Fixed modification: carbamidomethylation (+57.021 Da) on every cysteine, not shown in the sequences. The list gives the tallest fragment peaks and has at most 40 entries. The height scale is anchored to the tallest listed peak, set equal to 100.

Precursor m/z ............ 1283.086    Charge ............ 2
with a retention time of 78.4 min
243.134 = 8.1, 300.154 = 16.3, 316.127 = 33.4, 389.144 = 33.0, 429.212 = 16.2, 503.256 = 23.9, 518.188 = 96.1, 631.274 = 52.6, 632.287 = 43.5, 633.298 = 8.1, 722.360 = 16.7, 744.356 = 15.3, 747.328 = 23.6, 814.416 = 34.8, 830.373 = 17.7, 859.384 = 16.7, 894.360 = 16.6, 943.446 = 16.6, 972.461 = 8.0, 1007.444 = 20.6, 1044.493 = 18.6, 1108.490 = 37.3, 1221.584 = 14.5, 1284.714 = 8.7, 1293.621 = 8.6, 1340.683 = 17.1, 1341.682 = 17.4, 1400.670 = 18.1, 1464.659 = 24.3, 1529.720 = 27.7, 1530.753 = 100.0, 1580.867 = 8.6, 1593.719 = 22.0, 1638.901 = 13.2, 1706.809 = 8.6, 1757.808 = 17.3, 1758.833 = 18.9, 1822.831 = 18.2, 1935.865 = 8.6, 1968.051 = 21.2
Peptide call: SDWEIIDIEGDALTLM(ox)DEGGNQK (very strong)
Modified residues: oxidation on M16
Chemical formula: C108H169N27O43S
Backbone bonds with an ion: 13 of 22
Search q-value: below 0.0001
Taxon: Phaeodactylum tricornutum
Neutral mass: 2564.157 Da
Labelled peaks:
- 503.256: y5
- 747.328: y7 +DE
- 894.360: y8 +M(ox)
- 1007.444: y9 +L
- 1108.490: y10 +T
- 1221.584: y11 +L
- 1464.659: y14 +GDA
- 1593.719: y15 +E
- 1706.809: y16 +I
- 389.144: b3 +SDW
- 518.188: b4 +E
- 631.274: b5 +I
- 744.356: b6 +I
- 859.384: b7 +D
- 972.461: b8 +I
- 429.212: y4-NH3
- 943.446: y9-CH4SO
- 1044.493: y10-CH4SO
- 1400.670: y14-CH4SO
- 1757.808: y17-CH4SO
- 243.134: int. EI
- 300.154: int. IEG
- 316.127: int. WE

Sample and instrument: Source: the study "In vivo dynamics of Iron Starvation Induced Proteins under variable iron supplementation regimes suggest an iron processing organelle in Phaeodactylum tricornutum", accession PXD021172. The sample derives from Phaeodactylum tricornutum. Experimental condition: material: cells. Enzyme used for proteolysis: trypsin. The measurements were made on Q Exactive Plus.